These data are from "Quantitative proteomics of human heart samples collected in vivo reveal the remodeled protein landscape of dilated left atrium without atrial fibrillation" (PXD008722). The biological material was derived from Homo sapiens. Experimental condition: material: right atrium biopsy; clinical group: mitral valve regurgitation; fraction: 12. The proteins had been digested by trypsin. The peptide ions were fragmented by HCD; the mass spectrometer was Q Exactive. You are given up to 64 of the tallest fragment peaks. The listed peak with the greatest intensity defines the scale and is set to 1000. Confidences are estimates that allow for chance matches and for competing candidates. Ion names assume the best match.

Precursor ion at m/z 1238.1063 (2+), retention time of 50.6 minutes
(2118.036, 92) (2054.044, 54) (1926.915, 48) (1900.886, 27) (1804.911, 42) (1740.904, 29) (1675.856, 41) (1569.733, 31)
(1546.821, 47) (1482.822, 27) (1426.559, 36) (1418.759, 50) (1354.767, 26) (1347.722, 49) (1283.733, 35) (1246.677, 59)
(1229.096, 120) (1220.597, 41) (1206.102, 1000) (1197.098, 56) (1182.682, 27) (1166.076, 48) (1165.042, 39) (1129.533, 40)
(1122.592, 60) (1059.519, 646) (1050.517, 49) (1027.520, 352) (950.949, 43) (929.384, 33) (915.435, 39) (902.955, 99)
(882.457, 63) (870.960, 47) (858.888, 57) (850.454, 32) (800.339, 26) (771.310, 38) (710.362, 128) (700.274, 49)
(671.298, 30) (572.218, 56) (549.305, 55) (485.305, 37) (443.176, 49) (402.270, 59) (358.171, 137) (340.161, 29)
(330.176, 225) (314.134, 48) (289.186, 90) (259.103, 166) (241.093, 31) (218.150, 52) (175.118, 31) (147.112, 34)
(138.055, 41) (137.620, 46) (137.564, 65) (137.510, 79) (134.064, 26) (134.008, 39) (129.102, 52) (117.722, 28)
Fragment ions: 147.11 y1, 218.15 y2, 289.19 y3, 402.27 y4, 549.31 y5, 1246.68 y11, 1347.72 y12, 1418.76 y13, 1546.82 y14, 1675.86 y15, 1804.91 y16, 902.96 y16^2+, 2118.04 y19, 1059.52 y19^2+, 1166.08 y22^2+, 259.10 b4, 358.17 b5, 671.30 b8, 800.34 b9, 929.38 b10, 1926.92 b19, 1129.53 b22^2+, 1165.04 b23^2+, 129.10 y1-H2O, 485.31 y5-CH4SO, 1182.68 y11-CH4SO, 1283.73 y12-CH4SO, 1354.77 y13-CH4SO, 1482.82 y14-CH4SO, 1740.90 y16-CH4SO, 870.96 y16-CH4SO^2+, 2054.04 y19-CH4SO, 1027.52 y19-CH4SO^2+, 1050.52 y19-H2O^2+, 241.09 b4-H2O, 340.16 b5-H2O, 330.18 a5, 1206.10 p-CH4SO^2+, 1229.10 p-H2O^2+, 314.13 int. PTD, 443.18 int. PTDE, 572.22 int. PTDEE, 700.27 int. PTDEEQ
Call: SGGGVPTDEEQATGLEREIM[Oxidation]LAAK - 99%
Calculated monoisotopic mass: 2474.1959 Da
Error: +0.9 ppm
Bond coverage: 14 of 23
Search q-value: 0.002
Source protein: Cytochrome c oxidase subunit 5B, mitochondrial (COX5B, P10606)
Residues: 33-56